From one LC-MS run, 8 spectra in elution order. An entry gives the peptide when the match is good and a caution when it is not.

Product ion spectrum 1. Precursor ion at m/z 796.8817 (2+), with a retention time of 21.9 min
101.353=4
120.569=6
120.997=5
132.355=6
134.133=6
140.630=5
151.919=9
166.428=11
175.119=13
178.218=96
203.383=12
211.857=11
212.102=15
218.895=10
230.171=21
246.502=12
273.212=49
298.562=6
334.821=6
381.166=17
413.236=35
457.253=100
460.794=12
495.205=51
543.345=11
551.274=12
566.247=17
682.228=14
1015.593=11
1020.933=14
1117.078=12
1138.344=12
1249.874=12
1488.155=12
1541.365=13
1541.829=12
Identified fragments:
m/z 175.119: y1 +R
m/z 457.253: y4 +PNA
m/z 381.166: b1 +[+229.1629]-C[+47.9847]
m/z 495.205: b2 +N
m/z 566.247: b3 +A
m/z 230.171: tag ion
Rank 1: [+229.1629]-C[+47.9847]NAVINEDPNAR, 0.40; alternatively something else, 0.60

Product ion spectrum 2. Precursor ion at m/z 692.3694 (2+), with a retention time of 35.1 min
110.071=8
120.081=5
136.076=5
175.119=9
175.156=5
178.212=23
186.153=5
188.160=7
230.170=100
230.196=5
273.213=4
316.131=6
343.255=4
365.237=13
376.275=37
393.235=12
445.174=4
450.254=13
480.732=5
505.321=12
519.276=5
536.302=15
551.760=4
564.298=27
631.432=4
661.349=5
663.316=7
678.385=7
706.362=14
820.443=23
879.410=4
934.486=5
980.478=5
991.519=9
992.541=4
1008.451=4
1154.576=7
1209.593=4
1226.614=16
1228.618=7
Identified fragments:
m/z 376.275: y1 +K[+229.1629]
m/z 505.321: y2 +E
m/z 820.443: y4 +PW[+31.9898]
m/z 934.486: y5 +N
m/z 991.519: y6 +G
m/z 393.235: b1 +[+229.1629]-Y
m/z 450.254: b2 +G
m/z 564.298: b3 +N
m/z 661.349: b4 +P
m/z 879.410: b5 +W[+31.9898]
m/z 1008.451: b6 +E
m/z 706.362: y3-NH3
m/z 365.237: a1
m/z 536.302: a3
m/z 316.131: int PW[+31.9898]
m/z 445.174: int PW[+31.9898]E
m/z 136.076: imm(Y)
m/z 230.170: tag ion
Rank 1: [+229.1629]-YGNPW[+31.9898]EK[+229.1629], 0.90

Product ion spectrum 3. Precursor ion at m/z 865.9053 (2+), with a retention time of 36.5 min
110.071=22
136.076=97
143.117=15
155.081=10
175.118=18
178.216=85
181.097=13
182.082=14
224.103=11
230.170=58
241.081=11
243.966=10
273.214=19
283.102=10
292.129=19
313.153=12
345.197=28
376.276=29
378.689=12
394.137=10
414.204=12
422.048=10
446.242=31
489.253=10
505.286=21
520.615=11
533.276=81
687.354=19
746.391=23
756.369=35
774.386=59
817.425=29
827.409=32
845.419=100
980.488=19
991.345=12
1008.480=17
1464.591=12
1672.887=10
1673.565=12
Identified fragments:
m/z 182.082: y1 +Y
m/z 345.197: b1 +[+229.1629]-D
m/z 446.242: b2 +T
m/z 533.276: b3 +S
m/z 687.354: b5 +PG
m/z 774.386: b6 +S
m/z 845.419: b7 +A
m/z 1008.480: b8 +Y
m/z 756.369: b6-H2O
m/z 827.409: b7-H2O
m/z 505.286: a3
m/z 746.391: a6
m/z 817.425: a7
m/z 980.488: a8
m/z 155.081: int PG
m/z 292.129: int YQ
m/z 313.153: int PGSA
m/z 136.076: imm(Y)
m/z 230.170: tag ion
Rank 1: [+229.1629]-DTSPGSAYQEGGGLY, 0.99

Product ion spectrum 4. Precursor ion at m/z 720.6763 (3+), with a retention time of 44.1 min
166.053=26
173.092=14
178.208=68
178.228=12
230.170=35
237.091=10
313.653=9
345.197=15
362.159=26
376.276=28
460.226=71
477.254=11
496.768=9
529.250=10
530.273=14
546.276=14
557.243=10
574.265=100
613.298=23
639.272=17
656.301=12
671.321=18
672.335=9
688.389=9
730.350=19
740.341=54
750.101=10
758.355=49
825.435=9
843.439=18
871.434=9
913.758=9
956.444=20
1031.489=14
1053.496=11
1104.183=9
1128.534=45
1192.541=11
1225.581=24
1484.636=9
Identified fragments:
m/z 166.053: y1 +M[+15.9949]
m/z 237.091: y2 +A
m/z 1192.541: y10
m/z 345.197: b1 +[+229.1629]-D
m/z 460.226: b2 +D
m/z 574.265: b3 +N
m/z 671.321: b4 +P
m/z 758.355: b5 +S
m/z 871.434: b6 +L
m/z 173.092: y2-CH4SO
m/z 1031.489: y9-CH4SO
m/z 1128.534: y10-CH4SO
m/z 1225.581: y11-CH4SO
m/z 557.243: b3-NH3
m/z 740.341: b5-H2O
m/z 546.276: a3
m/z 843.439: a6
m/z 530.273: int PFER
m/z 230.170: tag ion
Rank 1: [+229.1629]-DDNPSLPPFERPEAEAM[+15.9949], 0.99

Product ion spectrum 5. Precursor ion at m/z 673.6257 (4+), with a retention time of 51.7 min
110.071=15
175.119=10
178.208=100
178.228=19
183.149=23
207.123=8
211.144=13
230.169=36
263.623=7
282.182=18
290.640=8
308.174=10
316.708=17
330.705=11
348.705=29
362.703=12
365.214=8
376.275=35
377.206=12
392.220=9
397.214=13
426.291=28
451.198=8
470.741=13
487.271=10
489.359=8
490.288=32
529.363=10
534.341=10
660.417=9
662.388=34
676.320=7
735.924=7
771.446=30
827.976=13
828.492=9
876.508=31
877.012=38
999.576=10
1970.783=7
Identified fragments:
m/z 376.275: y1 +K[+229.1629]
m/z 489.359: y2 +I
m/z 660.417: y4 +GN
m/z 999.576: y8
m/z 662.388: y11²⁺ +PAR
m/z 735.924: y12²⁺ +F
m/z 771.446: y13²⁺ +A
m/z 827.976: y14²⁺ +L
m/z 876.508: y15²⁺ +P
m/z 377.206: b1 +[+229.1629]-M[+15.9949]
m/z 490.288: b2 +L
m/z 362.703: b4²⁺ +PH
m/z 470.741: b6²⁺ +SE
m/z 426.291: b2-CH4SO
m/z 397.214: b5-H2O²⁺
m/z 282.182: int PLA
m/z 110.071: imm(H)
m/z 230.169: tag ion
m/z 877.012: y15²⁺ 13C
Rank 1: [+229.1629]-M[+15.9949]LPHSEPLAFPARPGGQGNIK[+229.1629], 0.99

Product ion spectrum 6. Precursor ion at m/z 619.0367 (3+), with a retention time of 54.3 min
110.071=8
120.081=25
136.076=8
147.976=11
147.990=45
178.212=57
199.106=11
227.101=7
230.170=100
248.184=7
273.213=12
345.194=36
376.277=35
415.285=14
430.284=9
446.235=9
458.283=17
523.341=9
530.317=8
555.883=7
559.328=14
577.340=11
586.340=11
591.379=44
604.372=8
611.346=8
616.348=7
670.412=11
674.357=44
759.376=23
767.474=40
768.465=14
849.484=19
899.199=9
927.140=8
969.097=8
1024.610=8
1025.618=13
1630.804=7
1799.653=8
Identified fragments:
m/z 376.277: y1 +K[+229.1629]
m/z 523.341: y2 +F
m/z 670.412: y3 +F
m/z 767.474: y4 +P
m/z 591.379: y6²⁺ +GK[+229.1629]
m/z 345.194: b1 +[+229.1629]-D
m/z 458.283: b2 +I
m/z 559.328: b3 +T
m/z 674.357: b4 +N[+0.9840]
m/z 430.284: a2
m/z 530.317: int N[+0.9840]GK[+229.1629]
m/z 120.081: imm(F)
m/z 230.170: tag ion
Rank 1: [+229.1629]-DITN[+0.9840]GK[+229.1629]PFFK[+229.1629], 0.90

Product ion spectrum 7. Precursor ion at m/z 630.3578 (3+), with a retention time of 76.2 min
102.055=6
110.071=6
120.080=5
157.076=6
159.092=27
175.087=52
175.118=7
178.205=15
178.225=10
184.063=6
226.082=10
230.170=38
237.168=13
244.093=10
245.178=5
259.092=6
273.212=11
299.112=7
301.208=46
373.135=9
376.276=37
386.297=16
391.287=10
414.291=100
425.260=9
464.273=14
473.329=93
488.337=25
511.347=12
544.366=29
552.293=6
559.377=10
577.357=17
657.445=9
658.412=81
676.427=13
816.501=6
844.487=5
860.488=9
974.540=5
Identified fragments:
m/z 376.276: y1 +K[+229.1629]
m/z 473.329: y2 +P
m/z 237.168: y2²⁺
m/z 544.366: y3 +A
m/z 657.445: y4 +I
m/z 301.208: b1 +[+229.1629]-A
m/z 414.291: b2 +L
m/z 511.347: b3 +P
m/z 658.412: b4 +F
m/z 860.488: b5 +W[+15.9949]
m/z 974.540: b6 +N
m/z 273.212: a1
m/z 386.297: a2
m/z 226.082: int NE-H2O
m/z 244.093: int NE
m/z 259.092: int EE
m/z 373.135: int NEE
m/z 102.055: imm(E)
m/z 120.080: imm(F)
m/z 159.092: imm(W)
m/z 230.170: tag ion
Rank 1: [+229.1629]-ALPFW[+15.9949]NEEIAPK[+229.1629], 0.75; alternatively something else, 0.25

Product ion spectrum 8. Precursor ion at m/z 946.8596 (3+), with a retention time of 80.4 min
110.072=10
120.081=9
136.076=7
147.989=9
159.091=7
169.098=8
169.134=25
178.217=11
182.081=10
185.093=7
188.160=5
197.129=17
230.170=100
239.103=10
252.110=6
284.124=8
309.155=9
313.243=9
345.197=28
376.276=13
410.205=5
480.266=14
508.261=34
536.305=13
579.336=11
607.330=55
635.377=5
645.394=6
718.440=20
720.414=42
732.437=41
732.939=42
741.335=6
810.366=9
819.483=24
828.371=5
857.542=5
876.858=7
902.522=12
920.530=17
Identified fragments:
m/z 182.081: y1 +Y
m/z 239.103: y2 +G
m/z 345.197: b1 +[+229.1629]-D
m/z 508.261: b2 +Y
m/z 607.330: b3 +V
m/z 720.414: b4 +I
m/z 819.483: b5 +V
m/z 920.530: b6 +T
m/z 732.437: b8²⁺ +WK[+229.1629]
m/z 902.522: b6-H2O
m/z 480.266: a2
m/z 579.336: a3
m/z 169.134: int PV-CO
m/z 185.093: int SP
m/z 197.129: int PV
m/z 309.155: int PPN
m/z 410.205: int PPNT
m/z 645.394: int TWK[+229.1629]
m/z 136.076: imm(Y)
m/z 159.091: imm(W)
m/z 230.170: tag ion
m/z 732.939: b8²⁺ 13C
Rank 1: [+229.1629]-DYVIVTWK[+229.1629]PPNTTTESPVIGY, 0.90

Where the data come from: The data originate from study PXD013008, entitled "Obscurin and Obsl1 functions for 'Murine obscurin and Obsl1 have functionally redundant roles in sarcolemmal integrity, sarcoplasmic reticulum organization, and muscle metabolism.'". Organism: Mus musculus. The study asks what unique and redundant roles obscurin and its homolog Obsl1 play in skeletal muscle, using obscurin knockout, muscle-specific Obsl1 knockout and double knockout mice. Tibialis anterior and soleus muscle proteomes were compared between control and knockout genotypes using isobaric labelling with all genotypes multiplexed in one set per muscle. Conditions of this sample: run type: fraction series; material: tibialis anterior muscle. Digestion was done with trypsin. The spectra come from LTQ Orbitrap Elite, and fragmentation was by HCD.